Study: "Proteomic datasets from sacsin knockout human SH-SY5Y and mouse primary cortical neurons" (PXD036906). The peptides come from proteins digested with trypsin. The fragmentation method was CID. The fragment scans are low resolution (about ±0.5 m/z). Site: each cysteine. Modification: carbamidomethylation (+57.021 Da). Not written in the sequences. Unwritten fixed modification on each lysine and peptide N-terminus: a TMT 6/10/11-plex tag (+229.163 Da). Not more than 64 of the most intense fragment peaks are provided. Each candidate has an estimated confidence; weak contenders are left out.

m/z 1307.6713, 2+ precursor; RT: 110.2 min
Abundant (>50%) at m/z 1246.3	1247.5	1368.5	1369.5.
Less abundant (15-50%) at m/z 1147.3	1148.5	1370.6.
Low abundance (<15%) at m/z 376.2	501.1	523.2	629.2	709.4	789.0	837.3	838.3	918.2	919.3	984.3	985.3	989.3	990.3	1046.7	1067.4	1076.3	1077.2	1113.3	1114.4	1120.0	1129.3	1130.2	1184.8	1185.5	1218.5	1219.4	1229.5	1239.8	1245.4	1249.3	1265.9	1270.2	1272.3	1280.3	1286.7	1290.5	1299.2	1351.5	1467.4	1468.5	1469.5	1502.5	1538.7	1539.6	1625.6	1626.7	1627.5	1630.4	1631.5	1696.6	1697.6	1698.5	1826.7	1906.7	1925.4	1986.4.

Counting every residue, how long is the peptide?
Number of residues: 19.

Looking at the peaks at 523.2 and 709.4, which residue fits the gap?
Subtraction gives 186.2, which matches the residue mass of tryptophan (W) (186.1).

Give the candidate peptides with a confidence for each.
GTLQCEASAVPSAEFQWFK
Posterior probability: 99%

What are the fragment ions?
376.2 → y1
523.2 → y2
709.4 → y3
837.3 → y4
984.3 → y5
1113.3 → y6
1368.5 → y9
1467.4 → y10
1538.7 → y11
1625.6 → y12
1696.6 → y13
501.1 → b3
629.2 → b4
918.2 → b6
989.3 → b7
1076.3 → b8
1147.3 → b9
1246.3 → b10
1630.4 → b14
1351.5 → y9-NH3
1129.3 → b9-H2O
1130.2 → b9-NH3
1229.5 → b10-NH3
919.3 → b6 iso1
985.3 → y5 iso1
990.3 → b7 iso1
1077.2 → b8 iso1
1114.4 → y6 iso1

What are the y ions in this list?
y1, y2, y3, y4, y5, y6, y9, y10, y11, y12 and y13.

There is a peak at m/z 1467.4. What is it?
Identity of m/z 1467.4: y10 - the last 10 residues (VPSAEFQWFK), charge 1+.